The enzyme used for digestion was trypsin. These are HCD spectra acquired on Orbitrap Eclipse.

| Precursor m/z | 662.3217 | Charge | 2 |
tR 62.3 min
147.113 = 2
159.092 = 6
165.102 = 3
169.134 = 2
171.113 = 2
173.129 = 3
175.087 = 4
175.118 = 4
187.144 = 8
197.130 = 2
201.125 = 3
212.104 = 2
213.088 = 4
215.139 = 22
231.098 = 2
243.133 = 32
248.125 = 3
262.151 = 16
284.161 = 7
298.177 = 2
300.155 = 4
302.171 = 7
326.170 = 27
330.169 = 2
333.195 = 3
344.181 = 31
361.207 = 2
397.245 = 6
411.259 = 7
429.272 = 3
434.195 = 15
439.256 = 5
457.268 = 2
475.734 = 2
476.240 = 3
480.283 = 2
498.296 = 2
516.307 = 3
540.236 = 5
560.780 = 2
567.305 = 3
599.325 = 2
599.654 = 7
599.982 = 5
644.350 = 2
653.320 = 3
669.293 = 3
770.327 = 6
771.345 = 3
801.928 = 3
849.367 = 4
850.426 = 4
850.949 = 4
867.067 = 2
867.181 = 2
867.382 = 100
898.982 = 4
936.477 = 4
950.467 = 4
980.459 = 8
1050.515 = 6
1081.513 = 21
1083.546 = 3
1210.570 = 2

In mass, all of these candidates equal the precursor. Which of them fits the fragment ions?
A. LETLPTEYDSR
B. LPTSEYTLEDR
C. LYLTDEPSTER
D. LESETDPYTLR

LETLPTEYDSR, candidate A. The number of matched b and y ions is 13 for A, 2 for B, 2 for C and 5 for D.

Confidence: 99%
Fragment annotation: 175.118 [y1 +R], 262.151 [y2 +S], 540.236 [y4 +YD], 669.293 [y5 +E], 770.327 [y6 +T], 867.382 [y7 +P], 434.195 [y7 2+], 980.459 [y8 +L], 1081.513 [y9 +T], 1210.570 [y10 +E], 243.133 [b2 +LE], 344.181 [b3 +T], 457.268 [b4 +L], 849.367 [y7-H2O], 326.170 [b3-H2O], 439.256 [b4-H2O], 215.139 [a2], 429.272 [a4], 653.320 [p-H2O 2+], 213.088 [ET-H2O internal], 231.098 [ET internal]